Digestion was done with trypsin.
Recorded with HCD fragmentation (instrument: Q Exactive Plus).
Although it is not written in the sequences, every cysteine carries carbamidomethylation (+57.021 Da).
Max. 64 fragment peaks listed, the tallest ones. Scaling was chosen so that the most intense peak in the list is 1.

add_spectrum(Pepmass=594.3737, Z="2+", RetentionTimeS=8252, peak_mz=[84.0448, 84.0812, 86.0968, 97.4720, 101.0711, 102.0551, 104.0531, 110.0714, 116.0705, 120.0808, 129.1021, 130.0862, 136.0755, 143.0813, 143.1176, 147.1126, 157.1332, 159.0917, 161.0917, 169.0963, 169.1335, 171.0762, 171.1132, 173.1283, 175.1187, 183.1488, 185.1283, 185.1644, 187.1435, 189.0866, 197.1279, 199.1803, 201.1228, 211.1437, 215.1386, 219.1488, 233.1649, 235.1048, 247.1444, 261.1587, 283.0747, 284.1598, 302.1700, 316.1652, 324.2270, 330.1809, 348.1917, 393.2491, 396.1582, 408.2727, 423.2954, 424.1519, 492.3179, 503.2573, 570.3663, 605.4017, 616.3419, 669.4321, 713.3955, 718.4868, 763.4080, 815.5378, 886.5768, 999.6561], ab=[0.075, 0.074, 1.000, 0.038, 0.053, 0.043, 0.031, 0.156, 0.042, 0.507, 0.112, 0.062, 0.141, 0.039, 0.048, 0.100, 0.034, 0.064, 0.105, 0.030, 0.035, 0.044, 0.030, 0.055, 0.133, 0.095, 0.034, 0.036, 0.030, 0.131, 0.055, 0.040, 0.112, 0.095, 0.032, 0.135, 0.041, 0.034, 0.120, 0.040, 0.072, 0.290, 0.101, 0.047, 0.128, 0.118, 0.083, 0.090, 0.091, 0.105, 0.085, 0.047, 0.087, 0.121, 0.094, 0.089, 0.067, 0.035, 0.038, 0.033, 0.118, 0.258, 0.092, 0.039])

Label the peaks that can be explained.
147.1126: y1, 393.2491: y3, 492.3179: y4, 605.4017: y5, 718.4868: y6, 815.5378: y7, 408.2727: y7^2, 886.5768: y8, 999.6561: y9, 189.0866: b2, 302.1700: b3, 129.1021: y1-H2O, 130.0862: y1-NH3, 171.0762: b2-H2O, 284.1598: b3-H2O, 161.0917: a2, 157.1332: int(LA-CO), 169.0963: int(AP), 173.1283: int(SL-CO), 183.1488: int(PI-CO), 185.1283: int(LA), 201.1228: int(SL), 211.1437: int(PI), 219.1488: int(VF-CO), 247.1444: int(VF), 324.2270: int(PII), 423.2954: int(PIIV), 570.3663: int(PIIVF), 669.4321: int(PIIVFV), 84.0812: immonium K-NH3, 86.0968: immonium L/I, 120.0808: immonium F

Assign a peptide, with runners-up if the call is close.
TSLAPIIVFVK
Est. probability: 99%

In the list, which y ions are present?
y1, y3, y4, y5, y6, y7, y8 and y9.

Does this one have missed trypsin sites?
There are none.

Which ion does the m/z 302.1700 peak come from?
The peak at m/z 302.1700 is the ion b3, which here means the first 3 residues (TSL), charge 1+.

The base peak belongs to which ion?
Assignment for m/z 86.0968: immonium L/I, i.e. the immonium ion of leucine or isoleucine.